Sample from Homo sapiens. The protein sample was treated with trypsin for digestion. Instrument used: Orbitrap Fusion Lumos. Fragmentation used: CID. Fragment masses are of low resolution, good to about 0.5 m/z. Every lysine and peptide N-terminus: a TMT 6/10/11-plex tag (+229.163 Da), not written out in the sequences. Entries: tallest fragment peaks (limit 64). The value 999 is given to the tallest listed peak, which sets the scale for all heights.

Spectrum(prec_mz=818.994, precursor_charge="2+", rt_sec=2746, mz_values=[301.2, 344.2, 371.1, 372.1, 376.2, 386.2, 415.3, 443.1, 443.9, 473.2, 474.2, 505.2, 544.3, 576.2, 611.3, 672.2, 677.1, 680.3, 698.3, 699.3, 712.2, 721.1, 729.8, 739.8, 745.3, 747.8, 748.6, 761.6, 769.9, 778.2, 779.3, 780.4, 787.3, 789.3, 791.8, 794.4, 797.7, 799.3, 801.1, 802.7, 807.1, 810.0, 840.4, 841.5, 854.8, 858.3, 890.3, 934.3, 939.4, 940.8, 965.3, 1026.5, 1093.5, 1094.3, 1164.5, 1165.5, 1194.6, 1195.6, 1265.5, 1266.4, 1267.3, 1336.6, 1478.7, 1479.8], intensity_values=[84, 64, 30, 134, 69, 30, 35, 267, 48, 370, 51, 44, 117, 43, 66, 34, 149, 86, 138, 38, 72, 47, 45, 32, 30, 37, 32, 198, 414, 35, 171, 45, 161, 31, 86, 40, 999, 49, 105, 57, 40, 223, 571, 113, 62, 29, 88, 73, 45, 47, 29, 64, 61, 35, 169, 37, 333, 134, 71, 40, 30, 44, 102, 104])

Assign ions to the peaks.
376.2 [y1 +K], 473.2 [y2 +P], 544.3 [y3 +A], 672.2 [y4 +Q], 840.4 [y6 +PA], 939.4 [y7 +V], 1026.5 [y8 +S], 1194.6 [y10 +PA], 301.2 [b1 +A], 372.1 [b2 +A], 443.1 [b3 +A], 611.3 [b5 +PA], 698.3 [b6 +S], 1093.5 [b10], 1164.5 [b11 +A], 680.3 [b6-H2O], 779.3 [b7-H2O], 344.2 [a2], 415.3 [a3], 810.0 [prec-H2O²⁺], 443.9 [b3 iso1], 474.2 [y2 iso1], 699.3 [b6 iso1], 780.4 [b7-H2O iso1], 841.5 [y6 iso1], 1094.3 [b10 iso1], 1165.5 [b11 iso1], 1195.6 [y10 iso1]

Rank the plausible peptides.
AAAPASVPAQAPK (0.99)

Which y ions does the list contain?
y1, y2, y3, y4, y6, y7, y8 and y10.

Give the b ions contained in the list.
b1, b2, b3, b5, b6, b10 and b11.

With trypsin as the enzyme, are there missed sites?
None were missed.

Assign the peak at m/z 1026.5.
m/z 1026.5: y8, the last 8 residues (SVPAQAPK), charge 1+.